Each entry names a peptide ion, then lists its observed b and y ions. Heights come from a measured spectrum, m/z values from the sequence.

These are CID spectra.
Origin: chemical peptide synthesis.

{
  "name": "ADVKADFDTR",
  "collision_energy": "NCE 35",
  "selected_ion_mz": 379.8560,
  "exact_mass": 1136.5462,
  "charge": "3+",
  "mz": [476.2484, 533.7618, 276.1666, 482.2245, 187.0713, 391.1936, 485.2718, 426.7141, 431.7007, 600.2988, 269.6346, 300.6530, 175.1190, 243.1396, 286.1397, 362.6667, 414.2347, 538.2620, 724.3260],
  "intensity": [999, 330, 150, 140, 100, 80, 80, 60, 50, 40, 30, 30, 20, 20, 20, 20, 20, 20, 20],
  "annotation": ["y8^2", "y9^2", "y2", "b9^2", "b2", "y3", "b5", "y7^2", "b8^2", "b6", "y4^2", "b6^2", "y1", "b5^2", "b3", "y6^2", "b4", "y4", "y6"]
}

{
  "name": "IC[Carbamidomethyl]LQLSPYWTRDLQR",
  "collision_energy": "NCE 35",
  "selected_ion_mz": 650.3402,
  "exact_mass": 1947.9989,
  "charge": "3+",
  "mz": [838.4493, 781.9073, 661.3360, 717.8781, 918.4647, 274.1220, 617.8200, 628.3487, 387.2061, 515.2646, 416.2616],
  "intensity": [999, 300, 230, 130, 130, 80, 60, 50, 30, 30, 10],
  "annotation": ["y13^2", "y12^2", "y10^2", "y11^2", "y14^2", "b2", "y9^2", "b5", "b3", "b4", "y3"]
}

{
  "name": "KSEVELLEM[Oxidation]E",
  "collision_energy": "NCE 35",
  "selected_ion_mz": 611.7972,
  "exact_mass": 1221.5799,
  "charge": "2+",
  "mz": [799.4560, 928.4986, 686.3719, 538.2706, 537.2225, 424.1384, 573.2878, 295.0958, 650.3066, 779.3491, 444.2453, 1075.5339, 878.4175, 345.1768, 464.7529, 1007.4601],
  "intensity": [999, 569, 539, 460, 410, 360, 300, 290, 260, 220, 210, 190, 40, 20, 20, 10],
  "annotation": ["b7", "b8", "b6", "b9^2", "y4", "y3", "b5", "y2", "y5", "y6", "b4", "b9", "y7", "b3", "b8^2", "y8"]
}

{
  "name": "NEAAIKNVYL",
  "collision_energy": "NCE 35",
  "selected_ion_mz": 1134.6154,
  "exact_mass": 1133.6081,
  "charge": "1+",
  "mz": [840.4574, 1003.5208, 636.3715, 741.3890, 386.1670, 499.2511, 820.4927, 891.5298, 627.3461, 749.4556, 315.1299, 1020.5724, 508.2766],
  "intensity": [999, 589, 350, 290, 210, 200, 110, 100, 70, 70, 30, 30, 20],
  "annotation": ["b8", "b9", "y5", "b7", "b4", "b5", "y7", "y8", "b6", "y6", "b3", "y9", "y4"]
}

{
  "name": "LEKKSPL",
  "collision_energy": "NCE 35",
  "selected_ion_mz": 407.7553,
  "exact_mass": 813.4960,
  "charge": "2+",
  "mz": [572.3766, 351.2133, 342.2080, 243.1339, 229.1547, 701.4192, 586.3559, 286.6920, 444.2816, 499.3239, 683.4086, 316.1867, 371.2289, 132.1019, 293.6816],
  "intensity": [999, 609, 500, 330, 240, 220, 130, 120, 120, 120, 110, 100, 40, 30, 10],
  "annotation": ["y5", "y6^2", "b6^2", "b2", "y2", "y6", "b5", "y5^2", "y4", "b4", "b6", "y3", "b3", "y1", "b5^2"]
}

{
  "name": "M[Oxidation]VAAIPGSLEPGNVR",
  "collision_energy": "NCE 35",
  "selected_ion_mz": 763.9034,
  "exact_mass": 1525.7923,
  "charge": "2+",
  "mz": [1025.5375, 502.2694, 542.3045, 389.1853, 985.5023, 1138.6215, 318.1482, 1139.5765, 671.3471, 856.4597, 1209.6586, 247.1111, 513.2723, 690.3857, 743.3756, 784.4312, 928.4847, 1280.6957, 656.3436, 871.4632],
  "intensity": [999, 320, 140, 120, 120, 70, 60, 60, 50, 30, 30, 20, 20, 20, 20, 20, 20, 20, 10, 10],
  "annotation": ["y10", "b5", "y5", "b4", "b10", "y11", "b3", "b12", "y6", "b9", "y12", "b2", "y10^2", "y14^2", "b8", "y7", "y9", "y13", "b7", "y8"]
}

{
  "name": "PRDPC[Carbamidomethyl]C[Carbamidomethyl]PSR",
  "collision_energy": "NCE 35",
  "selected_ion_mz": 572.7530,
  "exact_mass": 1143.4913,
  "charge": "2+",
  "mz": [466.2408, 776.3178, 369.1881, 254.1611, 891.3447, 524.2266, 519.2344, 970.3870, 359.2037, 786.3022, 175.1190, 262.1510, 446.1760, 626.2715, 883.3549],
  "intensity": [999, 983, 548, 113, 97, 81, 48, 48, 32, 32, 16, 16, 16, 16, 16],
  "annotation": ["b4", "y6", "b3", "b2", "y7", "y8^2", "y4", "b8", "y3", "b6", "y1", "y2", "y7^2", "b5", "b7"]
}

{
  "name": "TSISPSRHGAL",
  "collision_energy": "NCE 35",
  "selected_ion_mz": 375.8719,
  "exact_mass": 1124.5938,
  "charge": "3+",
  "mz": [469.2643, 412.7223, 512.7803, 189.0870, 369.2063, 497.7569, 302.1711, 737.4053],
  "intensity": [999, 220, 190, 140, 70, 50, 10, 10],
  "annotation": ["y9^2", "y8^2", "y10^2", "b2", "y7^2", "b10^2", "b3", "y7"]
}

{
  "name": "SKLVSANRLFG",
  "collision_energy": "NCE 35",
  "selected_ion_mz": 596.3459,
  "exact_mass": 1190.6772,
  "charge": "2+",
  "mz": [764.4050, 863.4734, 976.5574, 558.8298, 428.2867, 485.2956, 677.3729, 216.1343, 329.2183, 606.3358, 428.7536, 515.3188, 969.5840, 552.8298, 586.3559, 856.4999, 492.2929, 223.1077, 293.6816, 488.7823, 336.1918, 700.3988],
  "intensity": [999, 689, 589, 470, 330, 250, 240, 150, 150, 110, 80, 80, 80, 70, 60, 60, 50, 40, 40, 20, 10, 10],
  "annotation": ["y7", "y8", "y9", "b10^2", "b4", "b9^2", "y6", "b2", "b3", "y5", "b8^2", "b5", "b9", "y10^2", "b6", "b8", "y4", "y2", "b6^2", "y9^2", "y3", "b7"]
}

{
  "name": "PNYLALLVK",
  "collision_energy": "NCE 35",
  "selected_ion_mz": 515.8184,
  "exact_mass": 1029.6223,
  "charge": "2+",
  "mz": [819.5339, 543.3865, 656.4705, 212.1030, 375.1663, 933.5768, 472.3493, 359.2653, 488.2504, 785.4556, 246.1812, 672.3715, 884.5240, 559.2875, 147.1128, 467.2920],
  "intensity": [999, 579, 569, 440, 340, 330, 280, 150, 120, 120, 100, 90, 90, 50, 20, 20],
  "annotation": ["y7", "y5", "y6", "b2", "b3", "y8", "y4", "y3", "b4", "b7", "y2", "b6", "b8", "b5", "y1", "y8^2"]
}

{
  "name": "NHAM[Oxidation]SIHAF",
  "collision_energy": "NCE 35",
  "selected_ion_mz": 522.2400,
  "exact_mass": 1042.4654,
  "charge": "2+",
  "mz": [404.1819, 439.7005, 792.3709, 252.1091, 465.2185, 237.1234, 374.1823, 670.2977, 470.1816, 721.3338, 807.3566, 166.0863, 323.1462, 396.6891, 574.2984],
  "intensity": [999, 703, 481, 296, 222, 148, 148, 148, 111, 111, 111, 74, 74, 74, 37],
  "annotation": ["b7^2", "b8^2", "y7", "b2", "y8^2", "y2", "y3", "b6", "b4", "y6", "b7", "y1", "b3", "y7^2", "y5"]
}

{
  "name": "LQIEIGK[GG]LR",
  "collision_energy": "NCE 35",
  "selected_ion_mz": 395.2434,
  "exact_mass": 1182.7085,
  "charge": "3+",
  "mz": [471.7902, 350.7269, 242.1499, 535.8195, 587.3624, 288.2030, 294.1848, 700.4464, 484.2766, 265.6741, 415.2481, 530.3409, 175.1190, 597.3607, 355.2340, 448.7636, 654.3821, 829.4890],
  "intensity": [999, 290, 260, 210, 210, 190, 190, 160, 140, 70, 70, 70, 50, 50, 40, 10, 10, 10],
  "annotation": ["y7^2", "y5^2", "b2", "y8^2", "y4", "y2", "y4^2", "y5", "b4", "y3^2", "y6^2", "y3", "y1", "b5", "b3", "b7^2", "b6", "y6"]
}